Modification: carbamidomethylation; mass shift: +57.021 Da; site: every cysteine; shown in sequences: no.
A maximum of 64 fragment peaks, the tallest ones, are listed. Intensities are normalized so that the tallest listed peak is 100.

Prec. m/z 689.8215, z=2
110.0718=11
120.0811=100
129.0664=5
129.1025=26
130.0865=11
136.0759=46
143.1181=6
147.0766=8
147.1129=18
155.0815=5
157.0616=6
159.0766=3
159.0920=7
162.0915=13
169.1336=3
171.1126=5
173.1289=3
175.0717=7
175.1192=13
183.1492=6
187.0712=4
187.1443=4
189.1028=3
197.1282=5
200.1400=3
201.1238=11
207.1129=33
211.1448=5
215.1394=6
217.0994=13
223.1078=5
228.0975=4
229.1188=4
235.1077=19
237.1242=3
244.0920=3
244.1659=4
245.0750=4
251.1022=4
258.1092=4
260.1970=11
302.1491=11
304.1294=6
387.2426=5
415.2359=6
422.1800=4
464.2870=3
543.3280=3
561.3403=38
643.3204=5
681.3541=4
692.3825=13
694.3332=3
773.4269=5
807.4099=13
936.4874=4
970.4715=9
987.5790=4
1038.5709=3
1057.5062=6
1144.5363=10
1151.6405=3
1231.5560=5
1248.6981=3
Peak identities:
y(1) 147.11
y(2) 260.20
y(4) 464.29
y(5) 561.34
y(6) 692.38
y(7) 807.41
y(8) 970.47
y(9) 1057.51
y(10) 1144.54
b(2) 235.11
y(1)-H2O 129.10
y(1)-NH3 130.09
b(2)-H2O 217.10
b(3)-H2O 304.13
a(2) 207.11
int(SS-CO) 147.08
int(PG) 155.08
int(SS-H2O) 157.06
int(SS) 175.07
int(SY-CO) 223.11
int(SY) 251.10
int(PGF) 302.15
int(PGFL) 415.24
immonium F 120.08
immonium Y 136.08
Top candidate: FSSSYDMPGFLK [secure]
Chemical formula: C64H91N13O19S
Precursor mass error: +0.7 ppm
Cleavages seen: 9 of 11
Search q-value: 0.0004
Observed mass: 1377.628 Da
Residues whose order the peaks leave open: F1-S2, G9-F10

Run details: The protease used was trypsin. Which instrument? Q Exactive.